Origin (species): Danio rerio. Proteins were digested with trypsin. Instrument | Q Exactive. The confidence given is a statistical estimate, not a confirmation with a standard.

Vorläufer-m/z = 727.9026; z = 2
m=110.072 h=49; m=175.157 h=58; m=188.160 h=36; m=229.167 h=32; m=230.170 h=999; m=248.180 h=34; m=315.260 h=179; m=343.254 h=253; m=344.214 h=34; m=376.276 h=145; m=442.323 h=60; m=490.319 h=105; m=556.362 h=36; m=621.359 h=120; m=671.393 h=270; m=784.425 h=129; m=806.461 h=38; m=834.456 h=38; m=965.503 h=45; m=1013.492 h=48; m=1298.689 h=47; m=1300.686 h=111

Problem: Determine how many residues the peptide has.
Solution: The peptide has 8 residues.

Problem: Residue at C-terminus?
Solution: Lysine, written K.

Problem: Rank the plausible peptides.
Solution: [TMT6plex]-LVNDYMNK[TMT6plex], 99%

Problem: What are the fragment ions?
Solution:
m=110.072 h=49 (unknown); m=175.157 h=58 (unknown); m=188.160 h=36 (unknown); m=229.167 h=32 (unknown); m=230.170 h=999 (cleaved tag); m=248.180 h=34 (unknown); m=315.260 h=179 (a1+); m=343.254 h=253 (b1+); m=344.214 h=34 (unknown); m=376.276 h=145 (y1+); m=442.323 h=60 (b2+); m=490.319 h=105 (y2+); m=556.362 h=36 (b3+); m=621.359 h=120 (y3+); m=671.393 h=270 (b4+); m=784.425 h=129 (y4+); m=806.461 h=38 (a5+); m=834.456 h=38 (b5+); m=965.503 h=45 (b6+); m=1013.492 h=48 (y6+); m=1298.689 h=47 (unknown); m=1300.686 h=111 (unknown)

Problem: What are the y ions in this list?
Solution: y1, y2, y3, y4 and y6.

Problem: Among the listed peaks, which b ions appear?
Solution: b1, b2, b3, b4, b5 and b6.

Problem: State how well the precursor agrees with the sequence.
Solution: Theoretical m/z 727.9075; mass error -6.8 ppm.

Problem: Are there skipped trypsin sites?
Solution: No missed sites.